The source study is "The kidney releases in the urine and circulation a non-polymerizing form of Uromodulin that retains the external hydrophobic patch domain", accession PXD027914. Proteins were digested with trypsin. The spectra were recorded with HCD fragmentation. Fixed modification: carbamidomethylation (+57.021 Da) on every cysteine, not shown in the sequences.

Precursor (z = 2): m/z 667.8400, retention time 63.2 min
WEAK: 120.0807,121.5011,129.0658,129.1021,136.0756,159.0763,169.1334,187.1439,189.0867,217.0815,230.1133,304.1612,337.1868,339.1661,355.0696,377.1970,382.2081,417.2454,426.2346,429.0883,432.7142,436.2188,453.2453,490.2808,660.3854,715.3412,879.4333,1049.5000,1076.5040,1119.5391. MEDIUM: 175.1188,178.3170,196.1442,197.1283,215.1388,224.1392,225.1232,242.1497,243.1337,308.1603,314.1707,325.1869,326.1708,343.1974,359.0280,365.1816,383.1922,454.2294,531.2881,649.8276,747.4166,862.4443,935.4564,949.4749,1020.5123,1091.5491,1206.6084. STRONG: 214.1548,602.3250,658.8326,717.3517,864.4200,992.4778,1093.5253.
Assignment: QLTGAFDANIER
Estimated confidence: 0.99
Modified residues: none; Precursor mass error: +2.1 ppm; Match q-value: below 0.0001; Observed mass: 1333.665 Da
Fragment assignments: {"120.0807": "imm(F)", "129.0658": "GA internal", "159.0763": "TG internal", "175.1188": "y1", "187.1439": "LT-CO internal", "197.1283": "LT-H2O internal", "214.1548": "a2", "215.1388": "LT internal", "224.1392": "b2-H2O", "225.1232": "b2-NH3", "230.1133": "TGA internal", "242.1497": "b2", "243.1337": "IE internal", "304.1612": "y2", "325.1869": "b3-H2O", "326.1708": "b3-NH3", "343.1974": "b3", "382.2081": "b4-H2O", "383.1922": "b4-NH3", "417.2454": "y3", "432.7142": "y7++", "453.2453": "b5-H2O", "454.2294": "b5-NH3", "531.2881": "y4", "602.3250": "y5", "658.8326": "parent-H2O++", "715.3412": "b7-H2O", "717.3517": "y6", "864.4200": "y7", "935.4564": "y8", "992.4778": "y9", "1076.5040": "y10-NH3", "1093.5253": "y10", "1206.6084": "y11"}